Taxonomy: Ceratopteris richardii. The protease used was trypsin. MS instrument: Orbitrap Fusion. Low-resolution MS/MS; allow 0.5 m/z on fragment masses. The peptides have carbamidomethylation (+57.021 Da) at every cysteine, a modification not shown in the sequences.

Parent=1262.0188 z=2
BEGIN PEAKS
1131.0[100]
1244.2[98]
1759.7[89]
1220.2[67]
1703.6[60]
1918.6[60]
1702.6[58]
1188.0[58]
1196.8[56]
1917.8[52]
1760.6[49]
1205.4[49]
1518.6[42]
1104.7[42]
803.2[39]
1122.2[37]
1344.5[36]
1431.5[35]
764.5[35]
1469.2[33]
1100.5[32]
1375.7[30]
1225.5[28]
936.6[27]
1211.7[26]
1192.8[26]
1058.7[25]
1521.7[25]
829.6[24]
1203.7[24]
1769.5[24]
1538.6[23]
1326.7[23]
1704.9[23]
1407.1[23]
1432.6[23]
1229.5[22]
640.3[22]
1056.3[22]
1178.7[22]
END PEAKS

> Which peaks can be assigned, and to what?
y5 (640.3) | b7 (764.5) | y9 (1100.5) | y21^2+ (1131.0) | b22^2+ (1196.8) | y22-18^2+ (1203.7) | y10 (1229.5) | y11 (1344.5) | y12 (1431.5) | y12 isotope (1432.6) | y13 (1518.6) | b15-17 (1521.7) | b15 (1538.6) | y15 (1702.6) | y15 isotope (1703.6) | y16 (1759.7) | y16 isotope (1760.6) | y18 (1917.8) | y18 isotope (1918.6)

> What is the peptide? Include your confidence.
* VYQQSGTGPSSSDEDDDDLHEEL, 99%

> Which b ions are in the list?
b7, b15 and b22.